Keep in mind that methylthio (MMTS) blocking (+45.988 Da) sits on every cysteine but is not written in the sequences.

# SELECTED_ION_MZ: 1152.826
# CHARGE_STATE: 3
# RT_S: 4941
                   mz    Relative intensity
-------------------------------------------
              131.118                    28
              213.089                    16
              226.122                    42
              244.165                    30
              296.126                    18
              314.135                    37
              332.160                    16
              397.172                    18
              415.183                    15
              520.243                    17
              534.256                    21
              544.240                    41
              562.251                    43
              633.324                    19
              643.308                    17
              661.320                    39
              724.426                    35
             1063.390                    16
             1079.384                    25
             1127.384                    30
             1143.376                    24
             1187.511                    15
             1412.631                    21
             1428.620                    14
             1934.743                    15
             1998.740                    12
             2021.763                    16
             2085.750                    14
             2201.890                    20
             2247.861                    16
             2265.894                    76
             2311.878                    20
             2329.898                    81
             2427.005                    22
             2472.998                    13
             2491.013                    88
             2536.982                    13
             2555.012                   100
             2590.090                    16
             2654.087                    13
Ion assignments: 244.165 [y2 +PK] | 520.243 [y4 +M(ox)E] | 1127.384 [y9] | 1998.740 [y16] | 2085.750 [y17 +S] | 2329.898 [y19 +PF] | 2555.012 [y21 +PQ] | 2654.087 [y22 +V] | 1063.390 [y9-CH4SO] | 1934.743 [y16-CH4SO] | 2021.763 [y17-CH4SO] | 2265.894 [y19-CH4SO] | 2311.878 [y19-H2O] | 2491.013 [y21-CH4SO] | 2536.982 [y21-H2O] | 2590.090 [y22-CH4SO] | 296.126 [PDT-H2O internal] | 314.135 [PDT internal] | 332.160 [PFS internal] | 415.183 [PDTT internal] | 544.240 [PFSPD internal] | 562.251 [PDTTF internal] | 661.320 [PDTTFV internal]
Peptide: IQPDTTFVPQPFSPDM(ox)FHLDPDMCDM(ox)EPK
ID confidence: outside chance
Other contenders: IQPDTTFVPQPFSPDMFHLDPDM(ox)CDM(ox)EPK, outside chance

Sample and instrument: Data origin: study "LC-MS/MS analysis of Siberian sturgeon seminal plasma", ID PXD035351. Sample organism: Acipenser baerii. Sample conditions: material: seminal plasma; treatment: LH-RH injection. The protease here was trypsin. MS instrument: Orbitrap Exploris 480.